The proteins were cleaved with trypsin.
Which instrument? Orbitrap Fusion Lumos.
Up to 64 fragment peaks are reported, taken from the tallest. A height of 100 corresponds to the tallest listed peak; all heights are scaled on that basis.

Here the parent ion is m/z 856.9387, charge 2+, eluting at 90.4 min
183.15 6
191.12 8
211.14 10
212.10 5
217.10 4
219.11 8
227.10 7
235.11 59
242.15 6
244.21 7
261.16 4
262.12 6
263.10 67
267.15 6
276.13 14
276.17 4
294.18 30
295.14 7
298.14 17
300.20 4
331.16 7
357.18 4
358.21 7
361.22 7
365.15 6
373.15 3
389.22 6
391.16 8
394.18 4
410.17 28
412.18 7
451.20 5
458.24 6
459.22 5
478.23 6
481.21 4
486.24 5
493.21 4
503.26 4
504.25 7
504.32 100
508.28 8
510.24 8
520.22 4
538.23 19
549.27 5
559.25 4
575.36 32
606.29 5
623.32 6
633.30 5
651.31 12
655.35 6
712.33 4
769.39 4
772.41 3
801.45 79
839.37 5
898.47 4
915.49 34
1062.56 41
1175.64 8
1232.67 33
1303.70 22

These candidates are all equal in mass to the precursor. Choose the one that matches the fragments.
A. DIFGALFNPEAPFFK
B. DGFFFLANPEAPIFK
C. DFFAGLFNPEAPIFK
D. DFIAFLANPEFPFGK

Selected: C, DFFAGLFNPEAPIFK.

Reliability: 0.99
Interpreted peaks:
183.15 → PI-CO internal
191.12 → FA-CO internal
211.14 → PI internal
212.10 → NP internal
219.11 → FA internal
227.10 → PE internal
235.11 → a2+
242.15 → AGL internal
261.16 → LF internal
262.12 → FN internal
263.10 → b2+
267.15 → FF-CO internal
276.13 → FAG internal
276.17 → y2-H2O+
294.18 → y2+
295.14 → FF internal
298.14 → PEA internal
358.21 → PIF internal
389.22 → FAGL internal
410.17 → b3+
412.18 → NPEA internal
481.21 → b4+
504.32 → y4+
508.28 → PEAPI internal
510.24 → a5+
520.22 → b5-H2O+
538.23 → b5+
575.36 → y5+
623.32 → a6+
633.30 → b6-H2O+
651.31 → b6+
801.45 → y7+
898.47 → y8-NH3+
915.49 → y8+
1062.56 → y9+
1175.64 → y10+
1232.67 → y11+
1303.70 → y12+